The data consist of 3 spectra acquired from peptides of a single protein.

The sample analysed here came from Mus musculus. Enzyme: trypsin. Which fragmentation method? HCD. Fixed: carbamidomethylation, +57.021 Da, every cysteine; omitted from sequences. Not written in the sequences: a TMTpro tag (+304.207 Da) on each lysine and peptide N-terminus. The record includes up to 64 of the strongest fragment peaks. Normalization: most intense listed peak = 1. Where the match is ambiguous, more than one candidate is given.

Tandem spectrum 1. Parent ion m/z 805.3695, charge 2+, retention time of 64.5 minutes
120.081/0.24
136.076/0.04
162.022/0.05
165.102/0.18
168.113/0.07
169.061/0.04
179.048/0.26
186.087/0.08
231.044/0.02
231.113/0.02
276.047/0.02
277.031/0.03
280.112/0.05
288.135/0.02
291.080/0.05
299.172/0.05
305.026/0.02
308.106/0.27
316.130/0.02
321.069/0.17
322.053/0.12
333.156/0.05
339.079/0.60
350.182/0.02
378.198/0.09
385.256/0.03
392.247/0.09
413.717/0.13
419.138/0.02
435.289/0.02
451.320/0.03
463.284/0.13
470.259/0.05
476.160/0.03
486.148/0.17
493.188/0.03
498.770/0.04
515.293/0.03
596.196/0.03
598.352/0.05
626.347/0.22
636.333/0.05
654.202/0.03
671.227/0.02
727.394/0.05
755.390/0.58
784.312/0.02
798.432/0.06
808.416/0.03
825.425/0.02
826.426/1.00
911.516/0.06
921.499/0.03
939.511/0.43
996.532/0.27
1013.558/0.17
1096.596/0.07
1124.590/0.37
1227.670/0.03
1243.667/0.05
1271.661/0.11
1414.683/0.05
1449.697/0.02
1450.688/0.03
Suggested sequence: SAYEALGQFCC
Est. probability: 0.99
Interpreted peaks: 179.05 y1, 339.08 y2, 486.15 y3, 671.23 y5, 784.31 y6, 392.25 b1, 463.28 b2, 626.35 b3, 755.39 b4, 826.43 b5, 939.51 b6, 996.53 b7, 1124.59 b8, 1271.66 b9, 321.07 y2-H2O, 596.20 y4-H2O, 654.20 y5-NH3, 808.42 b5-H2O, 921.50 b6-H2O, 435.29 a2, 598.35 a3, 727.39 a4, 798.43 a5, 911.52 a6, 1096.60 a8, 1243.67 a9, 186.09 internal GQ, 280.11 internal FC-CO, 299.17 internal LGQ, 308.11 internal FC, 333.16 internal GQF, 493.19 internal GQFC, 120.08 immonium F, 136.08 immonium Y

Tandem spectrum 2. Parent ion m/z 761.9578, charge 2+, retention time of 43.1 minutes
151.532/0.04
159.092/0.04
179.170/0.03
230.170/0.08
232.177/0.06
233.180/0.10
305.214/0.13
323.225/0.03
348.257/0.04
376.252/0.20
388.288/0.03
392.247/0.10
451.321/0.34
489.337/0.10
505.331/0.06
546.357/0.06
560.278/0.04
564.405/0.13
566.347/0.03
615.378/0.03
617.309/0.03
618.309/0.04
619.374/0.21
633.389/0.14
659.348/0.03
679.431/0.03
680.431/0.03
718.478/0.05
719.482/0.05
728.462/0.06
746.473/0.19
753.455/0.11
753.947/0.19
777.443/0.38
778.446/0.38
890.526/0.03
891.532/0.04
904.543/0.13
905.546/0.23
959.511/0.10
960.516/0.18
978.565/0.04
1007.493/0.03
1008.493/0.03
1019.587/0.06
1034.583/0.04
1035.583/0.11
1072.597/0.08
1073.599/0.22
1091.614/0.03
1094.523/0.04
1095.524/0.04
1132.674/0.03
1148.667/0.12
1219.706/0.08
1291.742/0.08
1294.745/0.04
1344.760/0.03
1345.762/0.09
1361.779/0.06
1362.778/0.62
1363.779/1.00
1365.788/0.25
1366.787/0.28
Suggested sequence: ALGSLPNDK
Est. probability: 0.99
Interpreted peaks: 451.32 y1, 566.35 y2, 777.44 y4, 890.53 y5, 1034.58 y7, 376.25 b1, 489.34 b2, 546.36 b3, 633.39 b4, 746.47 b5, 1072.60 b8, 615.38 b4-H2O, 728.46 b5-H2O, 348.26 a1, 718.48 a5, 305.21 cleaved tag

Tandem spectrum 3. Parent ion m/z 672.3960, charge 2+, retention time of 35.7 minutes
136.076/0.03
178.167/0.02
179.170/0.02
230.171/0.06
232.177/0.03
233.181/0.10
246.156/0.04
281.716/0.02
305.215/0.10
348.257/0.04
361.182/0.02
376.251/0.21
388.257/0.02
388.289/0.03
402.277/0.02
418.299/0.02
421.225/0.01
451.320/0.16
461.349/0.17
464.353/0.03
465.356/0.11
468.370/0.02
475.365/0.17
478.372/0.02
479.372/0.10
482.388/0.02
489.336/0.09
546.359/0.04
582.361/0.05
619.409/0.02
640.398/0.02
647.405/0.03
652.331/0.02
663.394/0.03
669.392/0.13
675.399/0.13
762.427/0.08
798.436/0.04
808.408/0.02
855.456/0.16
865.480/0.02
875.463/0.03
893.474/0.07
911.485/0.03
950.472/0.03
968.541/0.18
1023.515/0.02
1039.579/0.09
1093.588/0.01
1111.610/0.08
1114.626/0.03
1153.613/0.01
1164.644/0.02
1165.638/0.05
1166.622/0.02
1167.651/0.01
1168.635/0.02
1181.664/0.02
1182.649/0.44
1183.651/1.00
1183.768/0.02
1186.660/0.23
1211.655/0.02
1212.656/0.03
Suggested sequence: ALGESMK
Est. probability: 0.99
Interpreted peaks: 451.32 y1, 582.36 y2, 669.39 y3, 798.44 y4, 855.46 y5, 968.54 y6, 376.25 b1, 489.34 b2, 546.36 b3, 675.40 b4, 762.43 b5, 893.47 b6, 875.46 b6-H2O, 348.26 a1, 647.41 a4, 865.48 a6, 663.39 p-H2O++, 305.22 cleaved tag

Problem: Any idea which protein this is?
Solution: Importin-4 (Ipo4, Q8VI75).

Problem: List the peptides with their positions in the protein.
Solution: ALGESMK (554-560), SAYEALGQFCC (717-727), ALGSLPNDK (1063-1071).

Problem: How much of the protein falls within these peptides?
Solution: 2% of the protein: 27 of 1082 residues.